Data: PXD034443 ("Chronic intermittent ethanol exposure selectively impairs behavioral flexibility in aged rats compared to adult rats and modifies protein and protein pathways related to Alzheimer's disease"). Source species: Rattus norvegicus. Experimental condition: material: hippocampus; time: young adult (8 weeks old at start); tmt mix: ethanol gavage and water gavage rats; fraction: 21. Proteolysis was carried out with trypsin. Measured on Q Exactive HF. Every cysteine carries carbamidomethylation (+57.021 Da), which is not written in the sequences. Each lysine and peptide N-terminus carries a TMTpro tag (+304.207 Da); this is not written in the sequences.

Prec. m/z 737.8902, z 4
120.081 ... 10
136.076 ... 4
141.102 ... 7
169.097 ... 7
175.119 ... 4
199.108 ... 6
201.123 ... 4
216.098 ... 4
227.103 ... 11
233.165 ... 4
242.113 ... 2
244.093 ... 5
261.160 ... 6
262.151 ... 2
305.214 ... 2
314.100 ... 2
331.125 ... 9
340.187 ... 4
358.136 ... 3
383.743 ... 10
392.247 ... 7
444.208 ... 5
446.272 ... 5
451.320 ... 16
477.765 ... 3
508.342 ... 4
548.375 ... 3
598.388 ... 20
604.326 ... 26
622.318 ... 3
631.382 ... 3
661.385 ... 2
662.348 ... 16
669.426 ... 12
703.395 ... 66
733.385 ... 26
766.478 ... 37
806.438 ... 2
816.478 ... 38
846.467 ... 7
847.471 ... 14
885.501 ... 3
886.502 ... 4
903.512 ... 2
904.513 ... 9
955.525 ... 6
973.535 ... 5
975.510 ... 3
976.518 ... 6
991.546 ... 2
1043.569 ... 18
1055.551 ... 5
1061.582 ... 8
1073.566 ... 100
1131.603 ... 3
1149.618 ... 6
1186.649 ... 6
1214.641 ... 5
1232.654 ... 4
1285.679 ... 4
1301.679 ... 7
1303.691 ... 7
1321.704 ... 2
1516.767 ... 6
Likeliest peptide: SPDVISSASTALSQDIPEIASEALSR
Match confidence: secure
Modifications: only the fixed ones
Elemental formula: C119[13C]7H211N31[15N]2O47
Calculated monoisotopic mass: 2947.5311 Da
Error: +0.2 ppm
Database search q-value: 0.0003
Protein: Enhancer of mRNA-decapping protein 4 (Edc4, Q3ZAV8)
Position in protein: 734-759
Observed mass: 2947.532 Da
Residues whose order the peaks leave open: P2-D3, S7-A8, S9-P17, S21-E22, A23-L24
Annotation:
m/z 175.119: y1+
m/z 262.151: y2+
m/z 305.214: intact tag
m/z 331.125: internal SQD
m/z 340.187: internal IPE
m/z 392.247: b1+
m/z 444.208: internal LSQD
m/z 446.272: y4+
m/z 604.326: b3+
m/z 662.348: y6+
m/z 703.395: b4+
m/z 733.385: y7+
m/z 816.478: b5+
m/z 846.467: y8+
m/z 885.501: b6-H2O+
m/z 903.512: b6+
m/z 975.510: y9+
m/z 1043.569: b8-H2O+
m/z 1061.582: b8+